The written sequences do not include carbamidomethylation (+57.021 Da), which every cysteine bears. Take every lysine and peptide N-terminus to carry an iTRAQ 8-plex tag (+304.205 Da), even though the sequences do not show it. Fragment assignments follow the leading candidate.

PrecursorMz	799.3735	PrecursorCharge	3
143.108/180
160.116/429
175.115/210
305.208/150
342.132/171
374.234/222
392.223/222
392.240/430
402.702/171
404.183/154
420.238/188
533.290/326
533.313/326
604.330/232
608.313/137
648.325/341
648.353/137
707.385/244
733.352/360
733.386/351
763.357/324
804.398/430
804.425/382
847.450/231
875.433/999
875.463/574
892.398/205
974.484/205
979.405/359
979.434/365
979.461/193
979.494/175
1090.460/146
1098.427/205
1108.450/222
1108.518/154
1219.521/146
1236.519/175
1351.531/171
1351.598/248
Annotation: y1 (175.12), y5 (533.31), y6 (648.33), y7 (763.36), y8 (892.40), y9 (979.43), y10 (1108.45), y11 (1236.52), y12 (1351.53), b1 (392.24), b3 (604.33), b4 (733.35), b5 (804.40), b6 (875.43), y10-H2O (1090.46), y11-NH3 (1219.52)
Proposed sequence: SPDEAAVADQESEDDLSASR 0.99
Explained intensity: 47% | Backbone bonds with an ion: 14 of 19 | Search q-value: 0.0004 | Organism: Felis catus

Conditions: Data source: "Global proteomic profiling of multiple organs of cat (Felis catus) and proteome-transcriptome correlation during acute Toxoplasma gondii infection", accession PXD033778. Organism(s): Felis catus. Experimental condition: time: 7 days post-infection. The proteins underwent trypsin digestion. Analysis was carried out on TripleTOF 5600.